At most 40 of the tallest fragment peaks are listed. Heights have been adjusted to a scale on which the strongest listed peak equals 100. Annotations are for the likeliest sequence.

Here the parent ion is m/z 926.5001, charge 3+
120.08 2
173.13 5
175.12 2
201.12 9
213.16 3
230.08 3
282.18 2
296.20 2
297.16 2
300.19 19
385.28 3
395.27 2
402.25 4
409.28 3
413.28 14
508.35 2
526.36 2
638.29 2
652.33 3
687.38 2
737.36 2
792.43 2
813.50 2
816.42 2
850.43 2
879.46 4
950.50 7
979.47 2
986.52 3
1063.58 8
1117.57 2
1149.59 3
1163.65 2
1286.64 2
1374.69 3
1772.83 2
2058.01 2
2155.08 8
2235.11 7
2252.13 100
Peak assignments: {"y1": 175.12, "y3": 402.25, "y6": 687.38, "y7": 816.42, "y9": 986.52, "y10": 1149.59, "y11": 1286.64, "y19": 2058.01, "y20": 2155.08, "y21": 2252.13, "b2": 201.12, "b3": 300.19, "b4": 413.28, "b5": 526.36, "y21-17": 2235.11, "y21-18^2": 1117.57, "b3-18": 282.18, "b4-18": 395.27, "b5-18": 508.35, "a2": 173.13, "a4": 385.28, "VL internal": 213.16, "DN internal": 230.08}
Assignment: TVVLIPPATLGDVNTHYAVEVADNLR
Confidence: 99%
PTMs: none
Elemental formula: C124H201N33O39
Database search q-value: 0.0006
From protein: Right handed beta helix domain-containing protein (Tb04.2L9.1180, Q581R3)
Residues: 66-91
Taxon: Trypanosoma brucei

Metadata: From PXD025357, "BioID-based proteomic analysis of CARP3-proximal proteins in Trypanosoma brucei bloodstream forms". In terms of species, the sample is from Trypanosoma brucei. Experimental condition: material: cells; time: bloodstream form. Proteins were digested with trypsin. The instrument was Q Exactive. Note that fragments of known charge are reported as if singly charged.